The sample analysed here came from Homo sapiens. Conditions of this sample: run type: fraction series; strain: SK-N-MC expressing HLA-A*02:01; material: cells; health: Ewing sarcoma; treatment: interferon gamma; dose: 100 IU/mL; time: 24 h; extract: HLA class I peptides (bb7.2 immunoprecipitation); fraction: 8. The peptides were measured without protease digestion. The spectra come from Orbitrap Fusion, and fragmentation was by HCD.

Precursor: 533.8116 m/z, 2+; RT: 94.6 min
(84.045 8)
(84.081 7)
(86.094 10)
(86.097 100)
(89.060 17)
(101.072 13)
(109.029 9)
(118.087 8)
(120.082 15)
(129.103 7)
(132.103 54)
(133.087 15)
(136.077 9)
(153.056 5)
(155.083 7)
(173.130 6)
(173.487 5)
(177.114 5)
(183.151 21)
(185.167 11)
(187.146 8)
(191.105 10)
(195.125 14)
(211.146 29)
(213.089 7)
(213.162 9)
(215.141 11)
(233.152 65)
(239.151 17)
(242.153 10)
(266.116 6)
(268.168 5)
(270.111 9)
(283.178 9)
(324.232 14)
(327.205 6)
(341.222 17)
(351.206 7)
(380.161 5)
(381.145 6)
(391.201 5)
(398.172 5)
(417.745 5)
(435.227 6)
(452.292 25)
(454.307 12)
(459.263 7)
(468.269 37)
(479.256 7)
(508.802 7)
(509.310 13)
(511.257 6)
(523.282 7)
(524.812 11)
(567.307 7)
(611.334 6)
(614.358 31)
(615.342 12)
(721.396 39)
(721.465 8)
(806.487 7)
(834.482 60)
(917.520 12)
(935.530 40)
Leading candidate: PLLQGPDITL (prob. 99%)
Modifications: none
Molecular formula: C49H83N11O15
Matched intensity: 59%
Backbone bonds with an ion: 7 of 9
Matched peaks:
132.10: y1 +L
233.15: y2 +T
615.34: y6
211.15: b2 +PL
324.23: b3 +L
452.29: b4 +Q
509.31: b5 +G
721.40: b7 +PD
834.48: b8 +I
935.53: b9 +T
215.14: y2-H2O
917.52: b9-H2O
183.15: a2
806.49: a8
524.81: p-H2O++
155.08: int. GP
213.09: int. PD
242.15: int. LQ
270.11: int. GPD
398.17: int. QGPD
84.05: imm Q-NH3
86.10: imm L/I
101.07: imm Q
Looks chimeric with: VLQLPGLTQV, 2+, precursor 534.33. Ions: y1 118.09, b2 213.16, b3 341.22, b4 454.31, y6 614.36, b7 721.47